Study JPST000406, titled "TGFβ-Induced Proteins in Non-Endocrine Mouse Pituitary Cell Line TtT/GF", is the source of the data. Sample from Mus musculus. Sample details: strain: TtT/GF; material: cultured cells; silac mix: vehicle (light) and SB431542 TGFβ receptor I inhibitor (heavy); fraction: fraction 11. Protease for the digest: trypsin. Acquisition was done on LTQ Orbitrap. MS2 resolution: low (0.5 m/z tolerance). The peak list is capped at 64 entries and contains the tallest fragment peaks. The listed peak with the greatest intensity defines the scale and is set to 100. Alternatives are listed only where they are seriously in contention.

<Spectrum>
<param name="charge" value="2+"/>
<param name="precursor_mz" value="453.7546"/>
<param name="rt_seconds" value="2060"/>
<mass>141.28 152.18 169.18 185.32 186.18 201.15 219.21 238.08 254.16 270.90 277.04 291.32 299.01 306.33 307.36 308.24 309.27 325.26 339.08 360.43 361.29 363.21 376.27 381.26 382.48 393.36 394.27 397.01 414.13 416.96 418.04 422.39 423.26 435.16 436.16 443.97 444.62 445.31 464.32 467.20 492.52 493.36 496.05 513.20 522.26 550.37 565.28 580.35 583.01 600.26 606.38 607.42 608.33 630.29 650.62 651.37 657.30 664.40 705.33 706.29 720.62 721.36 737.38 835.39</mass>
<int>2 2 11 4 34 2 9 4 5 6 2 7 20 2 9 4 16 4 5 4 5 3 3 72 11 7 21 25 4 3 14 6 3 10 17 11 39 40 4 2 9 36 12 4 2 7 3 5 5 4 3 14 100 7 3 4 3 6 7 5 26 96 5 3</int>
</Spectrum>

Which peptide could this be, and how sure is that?
ANIDVSGPK(+6)
Est. probability: 99%

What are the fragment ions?
y3 +GPK(+6) (307.36); y4 +S (394.27); y5 +V (493.36); y6 +D (608.33); y7 +I (721.36); y8 +N (835.39); b2 +AN (186.18); b3 +I (299.01); b4 +D (414.13); b5 +V (513.20); b6 +S (600.26); b7 +G (657.30); y4-H2O (376.27); b2-NH3 (169.18); b8-NH3 (737.38); precursor-H2O++ (444.62)

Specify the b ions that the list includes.
b2, b3, b4, b5, b6 and b7.

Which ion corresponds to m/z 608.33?
The identity of the m/z 608.33 peak is y6: the last 6 residues (DVSGPK), charge 1+.